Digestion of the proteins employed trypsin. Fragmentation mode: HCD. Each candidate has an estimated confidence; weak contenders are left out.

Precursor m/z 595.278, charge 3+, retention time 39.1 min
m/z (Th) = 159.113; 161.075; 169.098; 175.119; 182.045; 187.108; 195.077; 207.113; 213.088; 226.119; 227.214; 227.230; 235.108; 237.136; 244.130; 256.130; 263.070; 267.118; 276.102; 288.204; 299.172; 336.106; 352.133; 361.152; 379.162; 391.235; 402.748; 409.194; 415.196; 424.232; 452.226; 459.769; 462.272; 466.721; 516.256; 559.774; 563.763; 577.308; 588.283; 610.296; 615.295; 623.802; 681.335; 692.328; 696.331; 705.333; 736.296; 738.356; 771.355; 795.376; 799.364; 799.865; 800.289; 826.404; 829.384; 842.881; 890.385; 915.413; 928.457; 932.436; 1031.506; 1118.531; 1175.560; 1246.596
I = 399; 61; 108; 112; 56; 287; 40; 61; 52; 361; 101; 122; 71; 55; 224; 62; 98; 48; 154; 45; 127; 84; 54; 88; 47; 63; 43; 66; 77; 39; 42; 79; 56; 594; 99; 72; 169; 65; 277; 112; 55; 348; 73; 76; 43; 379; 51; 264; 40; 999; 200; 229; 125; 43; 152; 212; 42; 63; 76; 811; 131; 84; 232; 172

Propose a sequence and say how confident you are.
VSGMYAGSVHGGAGGYGTR
P(correct): 0.99

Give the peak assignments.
[(175.119, "y1"), (610.296, "y6"), (681.335, "y7"), (738.356, "y8"), (795.376, "y9"), (932.436, "y10"), (466.721, "y10(2+)"), (1031.506, "y11"), (516.256, "y11(2+)"), (1118.531, "y12"), (559.774, "y12(2+)"), (1175.560, "y13"), (588.283, "y13(2+)"), (1246.596, "y14"), (623.802, "y14(2+)"), (705.333, "y15(2+)"), (799.364, "y17(2+)"), (842.881, "y18(2+)"), (187.108, "b2"), (244.130, "b3"), (915.413, "y10-NH3"), (696.331, "y15-H2O(2+)"), (169.098, "b2-H2O"), (226.119, "b3-H2O"), (159.113, "a2"), (207.113, "int YA-CO"), (235.108, "int YA"), (237.136, "int VH"), (276.102, "int SGM"), (352.133, "int GMY"), (379.162, "int YAGS"), (799.865, "y17(2+) isotope")]

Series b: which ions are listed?
b2 and b3.